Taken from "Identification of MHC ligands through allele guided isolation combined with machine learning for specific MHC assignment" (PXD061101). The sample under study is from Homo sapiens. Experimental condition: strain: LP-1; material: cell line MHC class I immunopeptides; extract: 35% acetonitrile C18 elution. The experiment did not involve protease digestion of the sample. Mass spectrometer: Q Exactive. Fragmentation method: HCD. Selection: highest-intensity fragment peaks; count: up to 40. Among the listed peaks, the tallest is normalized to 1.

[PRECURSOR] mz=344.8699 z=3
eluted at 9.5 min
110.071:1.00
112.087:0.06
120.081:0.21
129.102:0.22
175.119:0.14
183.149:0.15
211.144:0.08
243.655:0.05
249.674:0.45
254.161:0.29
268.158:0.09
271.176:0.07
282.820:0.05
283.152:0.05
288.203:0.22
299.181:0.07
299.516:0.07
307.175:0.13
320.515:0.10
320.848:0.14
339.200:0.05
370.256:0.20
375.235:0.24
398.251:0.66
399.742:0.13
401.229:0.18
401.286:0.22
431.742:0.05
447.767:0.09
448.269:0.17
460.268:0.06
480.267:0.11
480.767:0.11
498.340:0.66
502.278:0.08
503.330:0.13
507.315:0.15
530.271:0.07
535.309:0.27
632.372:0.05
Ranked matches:
1. RPFEKSRL (prob. 0.99)
Formula: C46H77N15O12; Theoretical neutral mass: 1031.5876 Da; Precursor error: +0.2 ppm; Cleavages seen: 5 of 7; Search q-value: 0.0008; Protein: Small ribosomal subunit protein uS4 (RPS9, P46781); Species: Homo sapiens
Peak assignments: 254.16 -> b2, 375.24 -> y3, 288.20 -> y2, 120.08 -> imm(F), 401.23 -> b3, 503.33 -> y4, 502.28 -> a4, 530.27 -> b4, 271.18 -> y2-NH3, 112.09 -> imm(R-NH3), 632.37 -> y5, 243.66 -> y4-NH3++
Probable co-eluting peptide: RVAAHPILR [z=3] - 175.12 -> y1, 398.25 -> b4, 401.29 -> y3, 498.34 -> y4, 535.31 -> b5